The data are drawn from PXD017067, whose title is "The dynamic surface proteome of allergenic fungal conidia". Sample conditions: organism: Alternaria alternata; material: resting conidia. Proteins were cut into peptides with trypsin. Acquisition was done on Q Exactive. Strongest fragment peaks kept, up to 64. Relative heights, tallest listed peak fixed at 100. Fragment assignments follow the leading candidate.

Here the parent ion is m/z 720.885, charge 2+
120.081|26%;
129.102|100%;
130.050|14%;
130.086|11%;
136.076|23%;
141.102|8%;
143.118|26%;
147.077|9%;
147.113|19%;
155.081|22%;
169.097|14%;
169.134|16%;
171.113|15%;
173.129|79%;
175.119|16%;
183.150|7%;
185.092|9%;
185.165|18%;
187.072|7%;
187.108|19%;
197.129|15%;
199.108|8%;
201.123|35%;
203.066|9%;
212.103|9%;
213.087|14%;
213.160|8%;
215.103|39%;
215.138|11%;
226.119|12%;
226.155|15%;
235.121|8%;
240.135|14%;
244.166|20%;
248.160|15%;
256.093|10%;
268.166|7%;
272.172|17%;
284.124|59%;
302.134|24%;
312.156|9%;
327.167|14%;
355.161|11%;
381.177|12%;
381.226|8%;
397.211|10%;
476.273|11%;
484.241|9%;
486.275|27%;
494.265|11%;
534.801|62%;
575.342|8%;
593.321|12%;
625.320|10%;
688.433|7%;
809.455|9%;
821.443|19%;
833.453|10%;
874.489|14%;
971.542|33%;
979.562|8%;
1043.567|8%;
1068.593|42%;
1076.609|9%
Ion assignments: y(1) +K = 147.113, y(2) +T = 248.160, y(4) +EV = 476.273, y(5) +V = 575.342, y(6) +L = 688.433, y(8) +GE = 874.489, y(9) +P = 971.542, y(9)^2 = 486.275, y(10) +P = 1068.593, y(10)^2 = 534.801, b(2) +VD = 215.103, b(3) +S = 302.134, y(1)-H2O = 129.102, y(1)-NH3 = 130.086, b(3)-H2O = 284.124, b(4)-H2O = 355.161, a(2) = 187.108, int PPGE = 381.177, int PGEL = 397.211, int PPGEL = 494.265, int PGELVE = 625.320
Candidates: {"VDSAPPGELVEVTK": "99%"}
Modifications: none | Calculated monoisotopic mass: 1439.7508 Da | Explained intensity: 46% | Bonds covered: 10 of 13 | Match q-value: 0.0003 | Source protein: F-actin-capping protein subunit alpha (AA0117_g6690, A0A177D7Z3) | Neutral mass: 1439.755 Da | Cleavage: one end was not made by the enzyme